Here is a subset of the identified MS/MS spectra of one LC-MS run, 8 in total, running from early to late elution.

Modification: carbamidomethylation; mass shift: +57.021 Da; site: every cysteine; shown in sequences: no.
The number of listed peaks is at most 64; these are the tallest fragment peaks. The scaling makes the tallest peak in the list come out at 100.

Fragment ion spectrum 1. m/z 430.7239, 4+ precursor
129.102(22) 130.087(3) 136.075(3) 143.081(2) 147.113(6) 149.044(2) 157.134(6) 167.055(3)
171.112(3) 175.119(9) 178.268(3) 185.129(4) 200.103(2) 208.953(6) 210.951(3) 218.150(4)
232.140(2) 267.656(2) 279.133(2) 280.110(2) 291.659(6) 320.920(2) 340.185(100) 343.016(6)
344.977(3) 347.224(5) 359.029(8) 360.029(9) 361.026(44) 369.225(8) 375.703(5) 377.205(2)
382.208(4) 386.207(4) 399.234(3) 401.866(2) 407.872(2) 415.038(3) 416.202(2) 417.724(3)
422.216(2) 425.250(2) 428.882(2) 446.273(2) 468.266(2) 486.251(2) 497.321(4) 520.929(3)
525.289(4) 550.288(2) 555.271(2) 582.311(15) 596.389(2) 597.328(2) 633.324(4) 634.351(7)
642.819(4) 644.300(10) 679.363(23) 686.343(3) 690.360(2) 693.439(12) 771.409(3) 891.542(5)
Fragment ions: 129.10 y1-H2O, 130.09 y1-NH3, 143.08 b2, 147.11 y1, 377.21 y8-H2O 2+, 386.21 y8 2+, 550.29 y16 3+, 634.35 y7, 644.30 b13 2+, 771.41 y8
Best candidate: AAQAHEDIIHGSGKTGK
Posterior probability: 0.90
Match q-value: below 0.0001
Order taken from the database: Q3-I9, G11-G13, K14-G16

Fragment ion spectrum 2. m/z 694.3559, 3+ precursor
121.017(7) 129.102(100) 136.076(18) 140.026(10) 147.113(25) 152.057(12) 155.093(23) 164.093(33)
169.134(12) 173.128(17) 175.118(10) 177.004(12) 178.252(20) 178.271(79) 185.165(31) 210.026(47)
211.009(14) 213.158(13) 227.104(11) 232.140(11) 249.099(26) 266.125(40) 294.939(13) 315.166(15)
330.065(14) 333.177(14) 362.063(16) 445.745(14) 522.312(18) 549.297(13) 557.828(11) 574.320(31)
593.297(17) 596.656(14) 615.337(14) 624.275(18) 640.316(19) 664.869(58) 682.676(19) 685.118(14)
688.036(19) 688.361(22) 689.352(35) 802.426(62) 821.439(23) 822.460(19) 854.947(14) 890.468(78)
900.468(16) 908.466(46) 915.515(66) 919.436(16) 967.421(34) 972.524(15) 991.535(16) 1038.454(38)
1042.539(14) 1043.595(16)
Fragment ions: 129.10 y1-H2O, 147.11 y1, 249.10 b2-NH3, 266.13 b2, 315.17 y3-H2O, 333.18 y3, 522.31 y10 2+, 557.83 y11 2+, 574.32 y6, 615.34 y12 2+, 624.28 b6, 640.32 b12 2+, 688.36 precursor-H2O 3+, 689.35 y7, 802.43 y8, 908.47 y18 2+, 915.52 y9, 967.42 b9, 1038.45 b10, 1043.60 y10
Best candidate: HQATGELDDAKIIDGLAGEK
Posterior probability: 0.99
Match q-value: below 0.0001
Order taken from the database: H1-Q2, A3-E6, L7-D8, G15-A17, G18-E19

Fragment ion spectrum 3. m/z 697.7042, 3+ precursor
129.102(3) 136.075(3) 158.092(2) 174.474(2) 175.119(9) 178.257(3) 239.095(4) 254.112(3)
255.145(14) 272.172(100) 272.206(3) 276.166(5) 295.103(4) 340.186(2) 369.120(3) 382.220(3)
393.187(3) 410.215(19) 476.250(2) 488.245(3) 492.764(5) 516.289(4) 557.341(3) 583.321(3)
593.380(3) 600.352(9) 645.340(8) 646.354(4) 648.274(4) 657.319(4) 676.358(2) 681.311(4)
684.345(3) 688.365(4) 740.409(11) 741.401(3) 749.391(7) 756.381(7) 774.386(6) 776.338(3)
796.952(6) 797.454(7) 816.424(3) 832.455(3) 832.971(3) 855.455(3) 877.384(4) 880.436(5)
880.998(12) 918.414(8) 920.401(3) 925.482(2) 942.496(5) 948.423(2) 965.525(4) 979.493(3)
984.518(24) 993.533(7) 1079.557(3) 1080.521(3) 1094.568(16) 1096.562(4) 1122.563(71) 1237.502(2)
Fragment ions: 158.09 y1-NH3, 175.12 y1, 255.15 y2-NH3, 272.17 y2, 382.22 int. RAPG, 516.29 y10 2+, 681.31 b8-H2O, 688.37 y13-NH3 2+, 740.41 y7, 796.95 y15 2+, 797.45 y15 2+ M+1, 832.46 y16 2+, 881.00 y17 2+
Best candidate: EGGSPALSTLFPPPRAPGSPR
Posterior probability: 0.90
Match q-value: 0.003
Order taken from the database: E1-S4, L7-F11, R15-S19

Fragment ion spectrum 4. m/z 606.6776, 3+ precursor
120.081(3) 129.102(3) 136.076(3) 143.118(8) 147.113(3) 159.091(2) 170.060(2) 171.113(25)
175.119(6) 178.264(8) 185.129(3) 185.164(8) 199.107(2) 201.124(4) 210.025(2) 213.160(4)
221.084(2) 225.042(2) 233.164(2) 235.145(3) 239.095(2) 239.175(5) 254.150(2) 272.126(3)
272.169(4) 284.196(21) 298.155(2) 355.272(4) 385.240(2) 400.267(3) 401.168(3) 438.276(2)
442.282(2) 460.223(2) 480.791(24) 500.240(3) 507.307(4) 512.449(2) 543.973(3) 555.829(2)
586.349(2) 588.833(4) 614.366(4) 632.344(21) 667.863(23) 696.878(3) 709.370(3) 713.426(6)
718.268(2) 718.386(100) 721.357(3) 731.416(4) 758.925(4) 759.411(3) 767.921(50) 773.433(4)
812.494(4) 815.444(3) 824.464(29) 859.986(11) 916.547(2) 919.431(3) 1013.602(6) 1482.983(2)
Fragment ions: 120.08 immonium F, 143.12 a2, 171.11 b2, 175.12 y1, 185.13 int. AL, 185.16 int. LV-CO, 201.12 int. VT, 213.16 int. LV, 284.20 b3, 480.79 y9 2+, 588.83 y11 2+, 632.34 y12 2+, 667.86 y13 2+, 718.39 y14 2+, 759.41 y15-NH3 2+, 767.92 y15 2+, 824.46 y16 2+, 859.99 y17 2+
Best candidate: VALVTASTDGIGFAIARR
Posterior probability: 0.99
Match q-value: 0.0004
Order taken from the database: T8-D9, G10-R17

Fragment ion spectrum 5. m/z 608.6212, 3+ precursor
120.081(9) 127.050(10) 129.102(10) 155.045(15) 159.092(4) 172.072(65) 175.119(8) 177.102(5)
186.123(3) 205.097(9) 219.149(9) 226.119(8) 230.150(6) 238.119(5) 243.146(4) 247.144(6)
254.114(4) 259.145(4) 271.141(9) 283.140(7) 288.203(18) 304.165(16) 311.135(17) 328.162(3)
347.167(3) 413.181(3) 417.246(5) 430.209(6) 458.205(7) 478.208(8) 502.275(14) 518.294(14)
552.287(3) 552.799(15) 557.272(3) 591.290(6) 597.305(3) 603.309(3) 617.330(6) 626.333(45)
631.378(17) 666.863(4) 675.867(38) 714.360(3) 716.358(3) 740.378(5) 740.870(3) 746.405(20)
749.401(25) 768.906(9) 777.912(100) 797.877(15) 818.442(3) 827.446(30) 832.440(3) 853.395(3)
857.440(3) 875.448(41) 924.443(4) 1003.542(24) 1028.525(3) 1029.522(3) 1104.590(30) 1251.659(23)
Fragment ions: 120.08 immonium F, 159.09 immonium W, 175.12 y1, 347.17 y3, 478.21 y4, 591.29 y5, 797.88 y13 2+, 853.40 y14-NH3 2+, 924.44 y7
Best candidate: TQDNIRGDFWLMGDR
Posterior probability: 0.90
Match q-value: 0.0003
Order taken from the database: T1-Q2, D3-D8, F9-W10, G13-D14
Looks chimeric with: GNVGFVFTKEDLTEIR (3+, m/z 608.99): 172.07 b2, 271.14 b3, 288.20 y2, 328.16 b4, 417.25 y3, 518.29 y4, 631.38 y5, 746.41 y6, 875.45 y7, 1003.54 y8, 1104.59 y9, 1251.66 y10

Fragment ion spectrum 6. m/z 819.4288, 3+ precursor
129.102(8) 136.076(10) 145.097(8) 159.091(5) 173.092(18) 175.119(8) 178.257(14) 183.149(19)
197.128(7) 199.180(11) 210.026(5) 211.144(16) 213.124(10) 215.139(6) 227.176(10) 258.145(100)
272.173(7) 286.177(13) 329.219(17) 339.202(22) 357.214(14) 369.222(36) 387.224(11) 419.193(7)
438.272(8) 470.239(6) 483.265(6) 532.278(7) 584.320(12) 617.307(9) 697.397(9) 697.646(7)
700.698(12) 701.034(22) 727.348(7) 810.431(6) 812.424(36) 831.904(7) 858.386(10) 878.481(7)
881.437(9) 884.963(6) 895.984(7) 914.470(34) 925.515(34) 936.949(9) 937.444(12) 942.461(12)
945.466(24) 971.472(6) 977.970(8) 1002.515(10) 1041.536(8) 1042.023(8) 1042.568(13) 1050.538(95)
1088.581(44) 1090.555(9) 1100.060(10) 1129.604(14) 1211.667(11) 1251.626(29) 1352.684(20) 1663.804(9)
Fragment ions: 129.10 y1-H2O, 258.15 b3, 329.22 a4, 339.20 b4-H2O, 357.21 b4, 438.27 int. VPIQ, 470.24 y4, 617.31 y5, 727.35 int. PIQVCE, 831.90 y14 2+, 881.44 y15 2+, 914.47 y8, 936.95 y16-NH3 2+, 937.44 y16-NH3 2+ M+1, 945.47 y16 2+, 1041.54 y18-H2O 2+, 1042.02 y18-NH3 2+, 1042.57 y9, 1050.54 y18 2+, 1100.06 y19 2+, 1129.60 y10
Best candidate: SGLVPIQVCEMLSKPSIFHDAK
Posterior probability: 0.90
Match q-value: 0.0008
Order taken from the database: S1-L3, P5-I6, C9-L12, P15-I17, H19-K22
Looks chimeric with: TALTYYLDITNPPR (2+, m/z 819.43): 173.09 b2, 175.12 y1, 272.17 y2, 286.18 b3, 369.22 y3, 387.22 b4, 483.27 y4, 584.32 y5, 697.40 y6, 812.42 y7, 925.52 y8, 1088.58 y9, 1352.68 y11

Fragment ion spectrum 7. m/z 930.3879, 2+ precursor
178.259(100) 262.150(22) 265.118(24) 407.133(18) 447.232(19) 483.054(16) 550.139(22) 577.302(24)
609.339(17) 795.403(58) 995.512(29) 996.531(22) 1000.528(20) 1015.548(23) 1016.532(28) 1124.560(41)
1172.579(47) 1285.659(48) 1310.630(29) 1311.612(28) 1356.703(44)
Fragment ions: 262.15 y2, 550.14 b4, 609.34 y5, 795.40 y7, 995.51 y9, 1124.56 y10, 1310.63 y11
Best candidate: DCNCWESLGEAYLSR
Posterior probability: 0.90
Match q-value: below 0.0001
Order taken from the database: D1-C4, S7-L8, G9-E10, A11-L13, S14-R15

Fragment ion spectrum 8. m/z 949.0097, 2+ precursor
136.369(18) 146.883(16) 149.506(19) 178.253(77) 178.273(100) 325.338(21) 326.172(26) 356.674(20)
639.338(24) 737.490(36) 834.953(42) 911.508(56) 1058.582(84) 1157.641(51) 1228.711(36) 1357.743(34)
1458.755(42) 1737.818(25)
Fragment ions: 326.17 b3, 834.95 y16 2+, 911.51 y9, 1058.58 y10, 1157.64 y11, 1357.74 y13, 1458.76 y14
Best candidate: DLPITEAVFSALVTGHAR
Posterior probability: 0.90
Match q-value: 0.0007
Order taken from the database: D1-L2, E6-A7, S10-R18

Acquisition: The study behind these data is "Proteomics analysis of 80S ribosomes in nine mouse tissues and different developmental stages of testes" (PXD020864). Organism of origin: Mus musculus. Experimental condition: material: kidney; time: adult; extract: 80S ribosome (monosome) proteins. Proteolysis: trypsin. Precursors were fragmented using HCD; instrument: Orbitrap Fusion Lumos.